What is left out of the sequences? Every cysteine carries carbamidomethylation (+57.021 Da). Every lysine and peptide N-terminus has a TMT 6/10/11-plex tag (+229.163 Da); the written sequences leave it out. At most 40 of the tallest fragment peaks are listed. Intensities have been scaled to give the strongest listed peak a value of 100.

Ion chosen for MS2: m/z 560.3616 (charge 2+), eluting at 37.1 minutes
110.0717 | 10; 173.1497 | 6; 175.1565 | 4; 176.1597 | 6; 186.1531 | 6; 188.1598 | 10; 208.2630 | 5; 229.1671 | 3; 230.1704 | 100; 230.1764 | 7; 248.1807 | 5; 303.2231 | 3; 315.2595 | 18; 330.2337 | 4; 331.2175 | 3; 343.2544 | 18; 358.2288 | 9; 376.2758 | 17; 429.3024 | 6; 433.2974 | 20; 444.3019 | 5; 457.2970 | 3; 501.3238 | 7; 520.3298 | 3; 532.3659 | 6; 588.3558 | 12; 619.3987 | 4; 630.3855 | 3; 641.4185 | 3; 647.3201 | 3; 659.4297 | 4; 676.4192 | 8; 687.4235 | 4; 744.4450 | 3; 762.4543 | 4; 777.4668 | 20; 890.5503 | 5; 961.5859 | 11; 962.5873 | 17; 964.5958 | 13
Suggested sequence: ITGSVGK
ID confidence: almost certain, 99%
Chemical formula: C44[13C]8H92N10[15N]2O14; Monoisotopic mass: 1118.7065 Da; Precursor mass error: +1.9 ppm; Intensity explained: 62%; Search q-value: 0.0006; Protein's organism: Homo sapiens; Observed mass: 1118.709 Da; Order not fixed by the main ion series: none
Ion assignments:
whole tag 230.1704
y2 433.2974
y6 777.4668
a1 315.2595
b1 343.2544
y1 376.2758
b4 588.3558
y5 676.4192
b3 501.3238
y3 532.3659
b2 444.3019
b5 687.4235
y4 619.3987
a5 659.4297
b6 744.4450

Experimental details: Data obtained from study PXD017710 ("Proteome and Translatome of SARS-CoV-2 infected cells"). The sample under study is from Homo sapiens. Conditions of this sample: run type: fraction series; material: cells; fraction: 6. The proteins were cleaved with trypsin. The fragmentation method was HCD, and the measurements were made on Q Exactive HF.